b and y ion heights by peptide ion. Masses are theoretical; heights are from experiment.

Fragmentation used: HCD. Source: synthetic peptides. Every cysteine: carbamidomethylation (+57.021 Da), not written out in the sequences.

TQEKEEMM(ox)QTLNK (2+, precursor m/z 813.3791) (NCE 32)
(147.1128, 20) <y1>
(230.1135, 100) <b2>
(261.1557, 73) <y2>
(359.1561, 38) <b3>
(374.2398, 24) <y3>
(475.2875, 18) <y4>
(487.2511, 7) <b4>
(576.2390, 6) <b9^2>
(603.3461, 12) <y5>
(616.2937, 23) <b5>
(626.7628, 7) <b10^2>
(634.3047, 18) <y10^2>
(698.8260, 13) <y11^2>
(745.3363, 22) <b6>
(750.3815, 10) <y6>
(762.8553, 7) <y12^2>
(876.3768, 16) <b7>
(881.4219, 11) <y7>
(1010.4645, 20) <y8>
(1023.4122, 12) <b8>
(1139.5071, 39) <y9>
(1151.4707, 7) <b9>
(1252.5184, 7) <b10>
(1267.6021, 24) <y10>
(1396.6447, 19) <y11>

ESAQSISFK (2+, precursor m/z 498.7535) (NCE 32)
(147.1128, 41) <y1>
(217.0819, 10) <b2>
(294.1812, 37) <y2>
(355.1976, 3) <y6^2>
(381.2133, 92) <y3>
(390.7162, 2) <y7^2>
(494.2973, 25) <y4>
(581.3293, 100) <y5>
(709.3879, 23) <y6>
(780.4250, 28) <y7>
(867.4570, 9) <y8>

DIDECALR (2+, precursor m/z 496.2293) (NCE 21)
(175.1190, 5) <y1>
(229.1183, 29) <b2>
(288.2030, 3) <y2>
(344.1452, 8) <b3>
(359.2401, 5) <y3>
(382.1738, 6) <y6^2>
(438.7158, 2) <y7^2>
(473.1878, 2) <b4>
(519.2708, 14) <y4>
(648.3134, 14) <y5>
(704.2556, 1) <b6>
(763.3403, 100) <y6>

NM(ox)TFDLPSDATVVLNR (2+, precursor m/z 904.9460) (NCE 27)
(175.1190, 1) <y1>
(262.0856, 21) <b2>
(289.1619, 4) <y2>
(363.1333, 6) <b3>
(402.2459, 9) <y3>
(501.3144, 8) <y4>
(536.2933, 2) <y10^2>
(592.8353, 1) <y11^2>
(600.3828, 2) <y5>
(625.2286, 13) <b5>
(701.4304, 3) <y6>
(738.3127, 10) <b6>
(772.4676, 5) <y7>
(887.4945, 3) <y8>
(974.5266, 2) <y9>
(1071.5793, 100) <y10>
(1184.6633, 13) <y11>
(1299.6903, 18) <y12>
(1446.7587, 10) <y13>
(1547.8064, 12) <y14>